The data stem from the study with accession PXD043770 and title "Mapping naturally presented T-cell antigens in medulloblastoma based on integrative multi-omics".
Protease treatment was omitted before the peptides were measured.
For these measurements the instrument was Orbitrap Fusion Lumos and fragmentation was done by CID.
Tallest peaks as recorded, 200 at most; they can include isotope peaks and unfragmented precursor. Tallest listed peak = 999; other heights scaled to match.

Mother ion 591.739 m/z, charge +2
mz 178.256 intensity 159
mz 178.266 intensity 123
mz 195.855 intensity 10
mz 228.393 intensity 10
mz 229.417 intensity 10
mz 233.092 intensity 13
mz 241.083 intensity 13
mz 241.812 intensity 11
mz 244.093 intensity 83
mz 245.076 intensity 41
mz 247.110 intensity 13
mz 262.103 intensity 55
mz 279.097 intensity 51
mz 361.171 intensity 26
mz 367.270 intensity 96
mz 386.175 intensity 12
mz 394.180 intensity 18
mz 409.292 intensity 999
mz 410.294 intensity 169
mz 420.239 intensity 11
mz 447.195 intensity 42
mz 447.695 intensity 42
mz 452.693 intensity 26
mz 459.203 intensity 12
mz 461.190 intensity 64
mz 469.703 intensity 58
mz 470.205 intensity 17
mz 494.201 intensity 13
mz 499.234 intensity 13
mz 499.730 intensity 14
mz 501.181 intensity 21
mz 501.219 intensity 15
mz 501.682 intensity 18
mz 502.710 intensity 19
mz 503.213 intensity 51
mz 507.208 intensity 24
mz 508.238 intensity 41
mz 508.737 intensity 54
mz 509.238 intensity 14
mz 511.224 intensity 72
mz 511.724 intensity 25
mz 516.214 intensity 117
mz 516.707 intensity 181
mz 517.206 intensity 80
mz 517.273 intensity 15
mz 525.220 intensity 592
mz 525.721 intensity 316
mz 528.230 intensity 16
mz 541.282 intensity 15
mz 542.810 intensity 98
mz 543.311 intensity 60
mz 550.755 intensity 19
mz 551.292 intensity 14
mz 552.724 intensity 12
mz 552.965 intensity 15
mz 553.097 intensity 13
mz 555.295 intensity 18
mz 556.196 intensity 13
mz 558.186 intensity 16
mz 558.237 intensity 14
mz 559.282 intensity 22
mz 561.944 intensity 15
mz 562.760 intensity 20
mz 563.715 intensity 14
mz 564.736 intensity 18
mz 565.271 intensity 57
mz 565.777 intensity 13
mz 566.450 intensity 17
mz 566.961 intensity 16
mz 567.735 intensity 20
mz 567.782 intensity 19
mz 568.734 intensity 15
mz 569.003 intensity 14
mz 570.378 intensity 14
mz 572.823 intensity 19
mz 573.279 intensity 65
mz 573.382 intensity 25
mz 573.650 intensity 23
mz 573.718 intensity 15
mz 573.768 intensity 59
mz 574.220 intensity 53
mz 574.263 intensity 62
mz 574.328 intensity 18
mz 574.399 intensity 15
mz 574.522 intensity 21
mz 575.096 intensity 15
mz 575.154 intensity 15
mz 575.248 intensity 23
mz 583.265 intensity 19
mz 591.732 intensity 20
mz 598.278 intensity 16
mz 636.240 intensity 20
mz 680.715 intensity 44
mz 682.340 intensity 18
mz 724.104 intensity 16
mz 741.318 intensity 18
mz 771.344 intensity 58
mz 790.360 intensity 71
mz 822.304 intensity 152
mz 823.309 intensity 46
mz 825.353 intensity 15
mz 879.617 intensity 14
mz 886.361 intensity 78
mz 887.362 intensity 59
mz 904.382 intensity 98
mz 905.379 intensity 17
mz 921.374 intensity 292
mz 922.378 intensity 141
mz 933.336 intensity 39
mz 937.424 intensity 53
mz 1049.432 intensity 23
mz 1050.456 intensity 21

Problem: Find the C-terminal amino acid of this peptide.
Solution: It is aspartate (D).

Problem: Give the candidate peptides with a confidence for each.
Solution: YDYGHGEVQD - 0.99

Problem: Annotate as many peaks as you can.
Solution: 244.093 y2-H2O, 245.076 y2-NH3, 262.103 y2, 279.097 b2, 361.171 y3, 452.693 y8^2, 461.190 b8^2, 516.214 b9-H2O^2, 516.707 b9-NH3^2, 517.206 b9-NH3^2 iso1, 525.220 b9^2, 525.721 b9^2 iso1, 636.240 b5, 741.318 y7, 822.304 b7, 823.309 b7 iso1, 886.361 y8-H2O, 887.362 y8-H2O iso1, 904.382 y8, 905.379 y8 iso1, 921.374 b8, 922.378 b8 iso1, 1049.432 b9

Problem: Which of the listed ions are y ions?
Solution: y2, y3, y7 and y8.

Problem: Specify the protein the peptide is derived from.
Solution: KH domain-containing, RNA-binding, signal transduction-associated protein 1 (KHDRBS1, Q07666), residues 397 to 406.

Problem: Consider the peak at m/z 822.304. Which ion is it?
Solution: Peak at m/z 822.304, assigned b7: the first 7 residues (YDYGHGE), charge 1+.